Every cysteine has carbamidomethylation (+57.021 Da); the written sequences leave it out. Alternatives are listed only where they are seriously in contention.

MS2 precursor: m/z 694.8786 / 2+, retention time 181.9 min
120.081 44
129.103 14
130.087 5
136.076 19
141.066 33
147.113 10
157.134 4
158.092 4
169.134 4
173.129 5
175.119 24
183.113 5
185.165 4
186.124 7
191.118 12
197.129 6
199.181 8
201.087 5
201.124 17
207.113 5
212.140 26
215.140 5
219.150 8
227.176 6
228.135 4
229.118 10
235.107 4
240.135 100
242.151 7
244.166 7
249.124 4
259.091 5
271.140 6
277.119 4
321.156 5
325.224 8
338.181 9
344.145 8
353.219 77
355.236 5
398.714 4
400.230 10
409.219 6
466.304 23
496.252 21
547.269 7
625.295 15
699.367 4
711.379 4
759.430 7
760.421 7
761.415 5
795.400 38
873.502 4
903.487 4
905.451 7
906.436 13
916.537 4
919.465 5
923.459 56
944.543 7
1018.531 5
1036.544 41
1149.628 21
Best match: (+43.01)-PVLLQVAESAYR
Estimated confidence: firm
Modifications: carbamylation on the N-terminus | Chemical formula: C62H101N17O19 | Theoretical neutral mass: 1387.7460 Da | From protein: Electrogenic aspartate/glutamate antiporter SLC25A13, mitochondrial (SLC25A13, Q9UJS0) | Measured neutral mass: 1387.743 Da
Peak labels: 175.119: y_1 | 338.181: y_2 | 409.219: y_3 | 496.252: y_4 | 625.295: y_5 | 795.400: y_7 | 923.459: y_8 | 1036.544: y_9 | 1149.628: y_10 | 141.066: b_1 | 240.135: b_2 | 353.219: b_3 | 466.304: b_4 | 158.092: y_1-NH3 | 321.156: y_2-NH3 | 905.451: y_8-H2O | 906.436: y_8-NH3 | 1018.531: y_9-H2O | 212.140: a_2 | 325.224: a_3 | 199.181: LL-CO internal | 201.087: AE internal | 207.113: AY-CO internal | 227.176: LL internal | 228.135: QV internal | 235.107: AY internal | 242.151: LQ internal | 355.236: LLQ internal | 136.076: imm. Y

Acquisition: Species sampled: Homo sapiens. Proteolysis: trypsin. The experiment used HCD for fragmentation.